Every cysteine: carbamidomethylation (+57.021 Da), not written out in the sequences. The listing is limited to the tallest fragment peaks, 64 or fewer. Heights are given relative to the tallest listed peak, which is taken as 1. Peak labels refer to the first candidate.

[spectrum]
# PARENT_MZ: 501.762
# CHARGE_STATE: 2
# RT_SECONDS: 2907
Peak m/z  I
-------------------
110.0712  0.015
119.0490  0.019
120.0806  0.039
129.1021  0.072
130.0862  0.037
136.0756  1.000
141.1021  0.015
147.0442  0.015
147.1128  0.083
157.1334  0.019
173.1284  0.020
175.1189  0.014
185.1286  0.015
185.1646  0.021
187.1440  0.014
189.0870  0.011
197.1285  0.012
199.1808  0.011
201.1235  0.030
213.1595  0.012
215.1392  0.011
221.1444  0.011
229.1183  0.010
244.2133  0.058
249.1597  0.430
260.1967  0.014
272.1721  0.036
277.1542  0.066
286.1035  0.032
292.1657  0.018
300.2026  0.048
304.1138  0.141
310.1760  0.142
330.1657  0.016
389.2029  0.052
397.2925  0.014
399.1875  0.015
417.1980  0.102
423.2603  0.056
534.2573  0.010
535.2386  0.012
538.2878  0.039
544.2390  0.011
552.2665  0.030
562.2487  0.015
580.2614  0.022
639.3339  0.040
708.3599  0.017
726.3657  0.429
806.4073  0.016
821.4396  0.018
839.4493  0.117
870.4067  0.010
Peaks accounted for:
y_1 +K	147.1128
y_2 +Y	310.1760
y_3 +L	423.2603
y_4 +D	538.2878
y_5 +T	639.3339
y_6 +S	726.3657
y_7 +L	839.4493
b_2 +YL	277.1542
b_5 +STD	580.2614
y_1-H2O	129.1021
y_1-NH3	130.0862
y_2-H2O	292.1657
y_6-H2O	708.3599
y_7-H2O	821.4396
b_5-H2O	562.2487
a_2	249.1597
a_5	552.2665
internal-LS-CO	173.1284
internal-ST	189.0870
internal-LS	201.1235
internal-DL	229.1183
internal-STD-H2O	286.1035
internal-STD	304.1138
internal-TDL	330.1657
internal-LSTD	417.1980
imm(Y)	136.0756
Best hit: YLSTDLYK
Conf.: 99%
Chemical formula: C47H71N9O15
Calculated mass: 1001.5070 Da
Explained intensity: 85%
Backbone bonds with an ion: 7 of 7
Residues whose order the peaks leave open: none

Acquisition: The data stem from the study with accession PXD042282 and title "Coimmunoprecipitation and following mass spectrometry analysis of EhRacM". Sample: Entamoeba histolytica HM-1:IMSS. Sample conditions: strain: HM-1:IMSS; material: trophozoites; genotype: empty vector (pEhEx-HA mock); treatment: DSP crosslinking; medium: BIS medium; extract: anti-HA co-immunoprecipitation eluate. The digest was prepared with trypsin. Instrument | Orbitrap Fusion Lumos.